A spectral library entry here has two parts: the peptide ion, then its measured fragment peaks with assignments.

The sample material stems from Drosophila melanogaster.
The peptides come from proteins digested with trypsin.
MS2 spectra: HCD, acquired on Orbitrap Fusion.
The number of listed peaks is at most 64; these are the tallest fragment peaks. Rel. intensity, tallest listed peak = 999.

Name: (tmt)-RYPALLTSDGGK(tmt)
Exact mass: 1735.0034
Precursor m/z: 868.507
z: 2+
|Ion m/z|I(rel)|label|
|:---|:---|:---|
|169.0968|31|int PA|
|173.1493|31||
|176.1594|45||
|188.1593|50||
|230.1697|702|intact tag|
|248.1801|69||
|282.1804|42|int PAL|
|341.2485|50||
|344.2485|414||
|369.2437|182||
|370.2754|36||
|376.2746|158|y1|
|386.2703|476|b1|
|433.2959|77|y2|
|490.3174|999|y3|
|504.3119|115||
|507.3115|31||
|521.3384|141|a2|
|532.3068|194|b2-NH3|
|549.3334|135|b2|
|605.3441|99|y4|
|623.8525|58|b9^2|
|672.4026|32||
|692.3761|174|y5|
|700.3961|133|b4-NH3|
|717.4229|39|b4|
|780.9309|38||
|781.4321|41||
|782.4363|42||
|785.4857|44||
|789.9435|65||
|793.4240|233|y6|
|802.5128|58|a5|
|804.4440|45||
|813.4805|150|b5-NH3|
|830.5059|71|b5|
|838.4861|34||
|846.4946|93||
|859.5021|187|p-H2O^2|
|859.9952|743|p-NH3^2|
|906.5079|162|y7|
|915.5956|51|a6|
|926.5648|95|b6-NH3|
|943.5906|48|b6|
|1019.5922|96|y8|
|1027.6117|48|b7-NH3|
|1044.6371|30|b7|
|1090.6279|50|y9|
|1148.6948|46||
|1174.7119|97||
|1187.6802|311|y10|
|1202.6681|31||
|1229.6700|138|b9-NH3|
|1246.6962|769|b9|
|1350.7437|156|y11|
|1360.7358|54|b11|
|1378.7493|195||
|1506.8440|91||
|1536.8621|31||
|1560.8577|109||
|1561.8568|165||
|1577.8820|219||
|1578.8802|582||
|1580.8871|514||
Probability correct: 0.99

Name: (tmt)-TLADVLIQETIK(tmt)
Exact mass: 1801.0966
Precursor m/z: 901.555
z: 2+
|Ion m/z|I(rel)|label|
|:---|:---|:---|
|120.0806|69||
|173.1493|23||
|173.3911|33||
|175.1187|22||
|175.1559|21||
|176.1593|61||
|183.1488|20||
|186.1524|18||
|188.1590|28||
|229.1664|25||
|230.1696|863|intact tag|
|248.1802|60||
|287.1910|69||
|301.2437|23||
|303.2219|113|a1|
|315.2584|47||
|331.2167|394|b1|
|341.1448|23||
|343.2528|42||
|359.2119|48||
|376.2745|574|y1|
|399.2225|48|int LADV|
|414.2901|18||
|416.3060|60|a2|
|426.2897|28|b2-H2O|
|444.3006|259|b2|
|454.2289|29||
|487.3429|21|a3|
|489.3588|161|y2|
|512.3065|25||
|515.3376|161|b3|
|558.3790|19||
|586.3384|23||
|590.4059|220|y3|
|629.3616|28||
|630.3644|999|b4|
|676.3437|18||
|701.4378|68|y4-H2O|
|719.4478|183|y4|
|729.4331|492|b5|
|736.3699|62||
|814.5225|26|a6|
|824.5059|18|b6-H2O|
|829.4966|24|y5-H2O|
|830.4799|92|y5-NH3|
|842.5166|586|b6|
|847.5071|284|y5|
|892.5486|60|p-H2O^2|
|955.6005|263|b7|
|960.5898|211|y6|
|1055.6692|18|y7-H2O|
|1073.6718|155|y7|
|1083.6580|128|b8|
|1172.7421|142|y8|
|1212.7015|84|b9|
|1287.7665|82|y9|
|1295.7385|56|b10-H2O|
|1313.7445|26|b10|
|1358.8044|75|y10|
|1408.8196|21|b11-H2O|
|1471.8845|47|y11|
|1572.9303|21||
|1644.9700|67||
|1646.9830|116||
Probability correct: 0.99

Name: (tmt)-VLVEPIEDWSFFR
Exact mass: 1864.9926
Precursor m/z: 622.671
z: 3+
|Ion m/z|I(rel)|label|
|:---|:---|:---|
|120.0807|67|imm(F)|
|158.0920|29|y1-NH3|
|159.0914|145|imm(W)|
|173.3910|15||
|175.1186|157|y1|
|183.1488|219|int PI-CO|
|210.1482|42||
|211.1435|52|int PI|
|227.1018|16|int EP|
|230.1696|166|intact tag|
|248.1796|16||
|267.1483|13||
|274.1177|40|int WS|
|301.2429|118|a1|
|302.1128|15|int DW|
|305.1600|71|y2-NH3|
|322.1863|63|y2|
|329.2376|250|b1|
|337.2109|15||
|340.1853|36|int EPI|
|343.2533|12||
|359.2117|15||
|376.2748|67||
|405.0295|127||
|414.3259|35|a2|
|442.3214|524|b2|
|452.2275|45|y3-NH3|
|455.2122|52|int PIED|
|469.2547|58|y3|
|473.3272|36||
|500.1759|13||
|513.3948|57|a3|
|528.3327|27||
|541.3896|508|b3|
|543.3327|119||
|556.2866|189|y4|
|559.3277|32||
|601.3386|32||
|642.4373|100|a4|
|643.3606|16||
|652.4203|17|b4-H2O|
|656.4164|107||
|669.4298|15||
|670.4319|999|b4|
|671.3911|35||
|672.3940|45||
|729.3936|29||
|742.3649|277|y5|
|767.4847|36|b5|
|769.4998|79||
|784.4733|36||
|840.5364|37||
|857.3928|183|y6|
|880.5663|30|b6|
|887.4923|27||
|968.4269|54|y7-H2O|
|986.4340|246|y7|
|987.4376|282|y7 13C|
|1090.5762|16||
|1099.5160|72|y8|
|1100.5188|74|y8 13C|
|1125.6410|22||
|1196.5731|48|y9|
|1197.5707|67|y9 13C|
Probability correct: 0.99

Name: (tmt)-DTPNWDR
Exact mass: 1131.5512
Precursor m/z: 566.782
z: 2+
|Ion m/z|I(rel)|label|
|:---|:---|:---|
|158.0561|28||
|158.0925|109|y1-NH3|
|159.0917|344|imm(W)|
|175.1189|999|y1|
|186.1529|23||
|188.1596|38||
|212.1029|103|int PN|
|230.1701|267|intact tag|
|248.1806|56||
|255.1086|30||
|258.1547|40||
|273.1192|109|y2-NH3|
|273.2122|113||
|285.0868|30||
|290.1457|53|y2|
|302.1133|28|int WD|
|345.1968|483|b1|
|359.2126|23||
|376.2754|47||
|381.1553|29||
|390.6973|38||
|398.1820|36|int PNW|
|399.7023|42||
|402.2183|73||
|418.2497|189|a2|
|442.1720|65||
|446.2446|455|b2|
|459.1985|63|y3-NH3|
|476.2248|59|y3|
|496.1826|29||
|499.2714|39||
|513.2090|75|int PNWD|
|544.7697|183||
|557.7777|65|p-H2O^2|
|560.3244|40||
|573.2411|77|y4-NH3|
|590.2680|32|y4|
|613.3145|41||
|614.2573|26||
|629.3456|130|a4|
|657.3406|583|b4|
|662.3735|24||
|670.2941|78|y5-NH3|
|687.3210|281|y5|
|744.3428|269||
|770.3580|36|y6-H2O|
|771.3433|37|y6-NH3|
|788.3688|749|y6|
|812.3622|42||
|815.4253|115|a5|
|829.3894|58||
|843.4200|66|b5|
|903.3959|86||
|914.4224|34||
|931.4058|30||
|933.4130|26||
|941.4231|24|b6-NH3|
|957.4072|31||
|958.4489|285|b6|
|960.4157|34||
|974.4331|173||
|975.4320|348||
|976.5359|31||
|977.4400|269||
Probability correct: 0.99

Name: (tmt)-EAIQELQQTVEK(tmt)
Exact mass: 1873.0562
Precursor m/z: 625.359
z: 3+
|Ion m/z|I(rel)|label|
|:---|:---|:---|
|173.1287|48||
|195.0766|24||
|197.1286|34||
|212.1032|63|int QT-H2O|
|213.0872|34||
|215.1391|20||
|225.1236|31||
|230.1138|24|int QT|
|230.1703|211|intact tag|
|239.1141|44||
|240.0981|79|int QE-H2O|
|241.0821|69||
|242.1501|66|int IQ|
|257.1246|38|int QQ|
|258.1086|64|int QE|
|258.1732|21||
|266.1501|20||
|272.1707|27||
|308.1606|21||
|322.1512|22||
|323.1352|50||
|331.2181|20|a1|
|336.2001|81||
|340.1616|32||
|341.1457|27||
|353.1822|24||
|359.2130|105|b1|
|372.2811|75||
|376.2759|378|y1|
|400.7215|68||
|402.2552|41|a2|
|408.2450|38|y5-H2O^2|
|430.2502|364|b2|
|472.2747|28|y6-H2O^2|
|487.3084|93|y2-H2O|
|505.3188|741|y2|
|515.3395|79|a3|
|543.3347|645|b3|
|560.3613|62||
|587.8619|72||
|593.3850|40||
|595.8594|28||
|604.3878|377|y3|
|643.3987|55|a4|
|671.3937|535|b4|
|687.4250|29|y4-H2O|
|705.4358|359|y4|
|772.4420|150|a5|
|783.4100|37|b5-NH3|
|798.4573|28||
|799.4296|21||
|800.4366|999|b5|
|815.4842|55|y5-H2O|
|816.4666|77|y5-NH3|
|833.4948|138|y5|
|885.5265|45|a6|
|913.5215|253|b6|
|926.5165|34||
|927.5017|22||
|930.5479|36||
|944.5272|44|y6-NH3|
|961.5538|38|y6|
|1013.5853|19|a7|
|1041.5801|92|b7|
Probability correct: 0.99

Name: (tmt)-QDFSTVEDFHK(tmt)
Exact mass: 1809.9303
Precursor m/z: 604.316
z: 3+
|Ion m/z|I(rel)|label|
|:---|:---|:---|
|120.0808|333|imm(F)|
|136.0757|37||
|156.0768|44||
|173.1285|35|int TV-CO|
|175.1190|61||
|201.1234|36|int TV|
|230.1701|581|intact tag|
|235.1076|47|int FS|
|245.0767|36|int ED|
|248.1806|44||
|257.1708|514|y2^2|
|285.1344|66|int FH|
|296.6680|33||
|329.2384|34||
|330.2333|43|a1|
|330.7049|109|y3^2|
|343.2539|32||
|345.1761|41||
|358.2286|110|b1|
|376.2754|999|y1|
|377.2052|52||
|386.6945|33||
|388.2184|38|y4^2|
|395.6996|41||
|428.3067|54||
|443.2812|41||
|447.3126|34||
|463.3077|36||
|473.2554|487|b2|
|498.3397|40||
|513.3344|503|y2|
|572.3787|41||
|572.8803|43||
|591.3702|39||
|592.3286|37|a3|
|620.3240|225|b3|
|660.4031|194|y3|
|662.3104|44||
|679.3612|50|a4|
|689.3456|161|b4-H2O|
|706.3973|217||
|707.3562|267|b4|
|726.3987|101||
|732.3799|53||
|754.4311|32||
|764.3779|82||
|775.4301|139|y4|
|777.3377|70||
|780.4091|102|a5|
|790.3940|314|b5-H2O|
|808.4041|388|b5|
|864.4294|34||
|879.4775|40|a6|
|886.4627|50|y5-H2O|
|889.4622|41|b6-H2O|
|904.4730|120|y5|
|907.4727|95|b6|
|924.4056|41||
|1021.4583|37||
|1022.4617|41||
|1036.5143|50|b7|
|1151.5415|213|b8|
|1152.5447|261|b8 13C|
|1299.6134|34||
Probability correct: 0.99